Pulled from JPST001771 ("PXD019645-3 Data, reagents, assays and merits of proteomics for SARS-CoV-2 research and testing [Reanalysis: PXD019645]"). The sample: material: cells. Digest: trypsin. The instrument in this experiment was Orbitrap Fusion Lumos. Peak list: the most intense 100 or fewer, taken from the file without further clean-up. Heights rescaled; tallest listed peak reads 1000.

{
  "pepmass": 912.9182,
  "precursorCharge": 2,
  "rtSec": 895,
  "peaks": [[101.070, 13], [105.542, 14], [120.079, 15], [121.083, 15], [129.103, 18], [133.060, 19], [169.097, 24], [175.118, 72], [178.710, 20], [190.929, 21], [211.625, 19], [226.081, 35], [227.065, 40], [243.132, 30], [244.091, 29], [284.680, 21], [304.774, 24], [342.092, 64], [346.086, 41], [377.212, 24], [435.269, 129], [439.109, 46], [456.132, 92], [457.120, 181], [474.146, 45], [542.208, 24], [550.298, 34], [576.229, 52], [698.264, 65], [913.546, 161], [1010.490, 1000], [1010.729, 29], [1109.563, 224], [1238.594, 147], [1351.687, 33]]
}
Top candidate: QDDDLEVPAYEDIFR (99%)
Formula: C80H117N19O30 | Explained intensity: 84% | Bond coverage: 8 of 14 | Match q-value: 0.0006 | Measured neutral mass: 1823.822 Da
Peak labels: a1 101.070, Imm-F 120.079, PA internal 169.097, y1 175.118, b2-H2O 226.081, b2-NH3 227.065, LE internal 243.132, b2 244.091, b3-NH3 342.092, DDD internal 346.086, y3 435.269, b4-H2O 456.132, b4-NH3 457.120, b4 474.146, y4 550.298, PAYED internal 576.229, b6-H2O 698.264, y8 1010.490, y9 1109.563, y10 1238.594, y11 1351.687